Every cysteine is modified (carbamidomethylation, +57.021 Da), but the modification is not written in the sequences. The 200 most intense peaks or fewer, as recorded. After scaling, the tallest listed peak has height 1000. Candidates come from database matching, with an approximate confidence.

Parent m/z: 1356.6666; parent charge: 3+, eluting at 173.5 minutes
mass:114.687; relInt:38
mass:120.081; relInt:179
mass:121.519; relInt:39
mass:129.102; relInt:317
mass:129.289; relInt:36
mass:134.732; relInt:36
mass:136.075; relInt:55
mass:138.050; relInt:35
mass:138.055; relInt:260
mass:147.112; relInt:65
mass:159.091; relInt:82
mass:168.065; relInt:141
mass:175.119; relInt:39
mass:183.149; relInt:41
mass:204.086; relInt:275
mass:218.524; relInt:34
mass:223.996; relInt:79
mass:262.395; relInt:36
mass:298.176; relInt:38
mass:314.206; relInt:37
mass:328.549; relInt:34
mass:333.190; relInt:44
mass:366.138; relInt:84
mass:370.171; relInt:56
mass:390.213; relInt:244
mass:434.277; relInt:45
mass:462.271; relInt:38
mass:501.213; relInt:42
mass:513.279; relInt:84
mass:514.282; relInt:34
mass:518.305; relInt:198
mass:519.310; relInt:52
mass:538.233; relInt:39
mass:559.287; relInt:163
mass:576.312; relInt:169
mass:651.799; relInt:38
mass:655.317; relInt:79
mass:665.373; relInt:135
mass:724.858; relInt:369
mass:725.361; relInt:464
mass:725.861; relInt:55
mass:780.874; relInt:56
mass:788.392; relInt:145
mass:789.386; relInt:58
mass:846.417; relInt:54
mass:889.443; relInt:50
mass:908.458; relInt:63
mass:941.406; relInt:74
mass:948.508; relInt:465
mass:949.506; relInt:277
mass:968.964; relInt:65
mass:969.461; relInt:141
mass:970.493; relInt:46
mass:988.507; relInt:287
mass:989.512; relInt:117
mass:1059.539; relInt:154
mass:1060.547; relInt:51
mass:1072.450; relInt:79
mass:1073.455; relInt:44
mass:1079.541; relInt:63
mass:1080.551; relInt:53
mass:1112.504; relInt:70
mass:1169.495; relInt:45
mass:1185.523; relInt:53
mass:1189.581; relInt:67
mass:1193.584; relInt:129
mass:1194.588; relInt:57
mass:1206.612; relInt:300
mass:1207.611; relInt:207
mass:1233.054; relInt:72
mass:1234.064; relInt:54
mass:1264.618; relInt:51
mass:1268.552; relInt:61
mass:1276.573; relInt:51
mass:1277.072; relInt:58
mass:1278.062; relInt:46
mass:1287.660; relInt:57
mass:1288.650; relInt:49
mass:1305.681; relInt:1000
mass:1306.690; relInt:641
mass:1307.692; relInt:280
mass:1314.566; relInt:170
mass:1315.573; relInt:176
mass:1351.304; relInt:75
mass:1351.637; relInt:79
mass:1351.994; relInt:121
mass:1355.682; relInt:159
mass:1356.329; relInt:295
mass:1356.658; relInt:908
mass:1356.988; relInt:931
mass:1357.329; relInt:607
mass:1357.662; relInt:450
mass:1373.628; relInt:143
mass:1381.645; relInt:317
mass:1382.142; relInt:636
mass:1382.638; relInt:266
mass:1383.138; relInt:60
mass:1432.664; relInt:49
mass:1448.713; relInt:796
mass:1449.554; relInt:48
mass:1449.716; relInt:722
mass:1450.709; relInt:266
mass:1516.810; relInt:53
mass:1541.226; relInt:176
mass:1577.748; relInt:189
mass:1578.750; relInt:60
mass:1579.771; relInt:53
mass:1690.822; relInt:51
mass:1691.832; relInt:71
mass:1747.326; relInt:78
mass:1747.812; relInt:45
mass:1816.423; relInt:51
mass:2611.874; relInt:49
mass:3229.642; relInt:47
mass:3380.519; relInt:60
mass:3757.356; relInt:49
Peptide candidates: {"KIGYNPDTVAFVPISGWNGDNMLEPSANMPWFKGWK isolated at M+1": "fairly high"}
Theoretical neutral mass: 4065.9546 Da | Precursor neutral mass: 4066.978 Da (M+1 peak)
Fragment ions: 147.112 y1, 333.190 y2, 390.213 y3, 518.305 y4, 665.373 y5, 948.508 y7, 1079.541 y8, 1193.584 y9, 1264.618 y10, 1448.713 y12, 724.858 y12++, 1577.748 y13, 1690.822 y14, 1233.054 y21++, 1276.573 y22++, 1381.645 y24++, 462.271 b4, 576.312 b5, 788.392 b7, 889.443 b8, 988.507 b9, 1059.539 b10, 1206.612 b11, 1305.681 b12, 129.102 y1-H2O, 780.874 y13-NH3++, 559.287 b5-NH3, 970.493 b9-H2O, 1189.581 b11-NH3, 1287.660 b12-H2O, 434.277 a4, 1356.329 p+++, 298.176 internal PIS, 370.171 internal PSAN, 501.213 internal PSANM, 655.317 internal PISGWN, 120.081 imm F, 136.075 imm Y, 159.091 imm W, 519.310 y4 isotope, 725.361 y12++ isotope, 725.861 y12++ 2nd isotope, 949.506 y7 isotope, 989.512 b9 isotope, 1060.547 b10 isotope, 1080.551 y8 isotope, 1194.588 y9 isotope, 1207.611 b11 isotope, 1277.072 y22++ isotope, 1306.690 b12 isotope, 1307.692 b12 2nd isotope, 1356.658 p+++ isotope, 1356.988 p+++ 2nd isotope, 1357.329 p+++ 3rd isotope, 1382.142 y24++ isotope, 1382.638 y24++ 2nd isotope, 1383.138 y24++ 3rd isotope, 1449.716 y12 isotope, 1450.709 y12 2nd isotope, 1578.750 y13 isotope, 1691.832 y14 isotope

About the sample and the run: Sampled organism(s): Homo sapiens. The proteins were cleaved with trypsin. The spectra were recorded with HCD fragmentation.